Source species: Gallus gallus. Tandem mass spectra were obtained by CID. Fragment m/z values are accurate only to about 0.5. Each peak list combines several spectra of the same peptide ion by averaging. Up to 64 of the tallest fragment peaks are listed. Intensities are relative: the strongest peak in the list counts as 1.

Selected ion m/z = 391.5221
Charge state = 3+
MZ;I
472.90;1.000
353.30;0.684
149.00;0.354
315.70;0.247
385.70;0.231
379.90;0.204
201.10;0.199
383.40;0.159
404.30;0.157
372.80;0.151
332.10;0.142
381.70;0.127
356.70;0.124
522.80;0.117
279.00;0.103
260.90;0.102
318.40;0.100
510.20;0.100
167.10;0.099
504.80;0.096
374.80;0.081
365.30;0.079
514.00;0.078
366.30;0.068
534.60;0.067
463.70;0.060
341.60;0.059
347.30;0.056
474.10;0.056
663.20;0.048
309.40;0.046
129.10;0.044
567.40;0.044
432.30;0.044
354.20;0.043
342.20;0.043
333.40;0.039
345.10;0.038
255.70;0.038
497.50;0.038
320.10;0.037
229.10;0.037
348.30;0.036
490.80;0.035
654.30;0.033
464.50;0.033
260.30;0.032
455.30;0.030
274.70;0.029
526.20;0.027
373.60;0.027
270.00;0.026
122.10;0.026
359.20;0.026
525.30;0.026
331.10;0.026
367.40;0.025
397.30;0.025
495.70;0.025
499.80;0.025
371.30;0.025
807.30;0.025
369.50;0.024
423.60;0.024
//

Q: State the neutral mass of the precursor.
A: M = (m/z − 1.00728) × 3 = 1171.544 Da.

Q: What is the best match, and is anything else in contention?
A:
1) DLHC[Carbamidomethyl]HLSYK, 99%

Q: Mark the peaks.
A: 472.90 [y7 2+] | 353.30 [y8 3+] | 385.70 [parent-H2O 3+] | 379.90 [b6-H2O 2+] | 201.10 [a2] | 404.30 [y6 2+] | 332.10 [b5 2+] | 510.20 [y4] | 504.80 [b8-H2O 2+] | 663.20 [b5] | 432.30 [b7 2+] | 229.10 [b2] | 526.20 [b4] | 397.30 [y3] | 807.30 [y6]

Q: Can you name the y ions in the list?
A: y3, y4, y6, y7 and y8.

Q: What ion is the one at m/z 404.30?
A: That peak, m/z 404.30, is y6 2+: the last 6 residues (CHLSYK), charge 2+.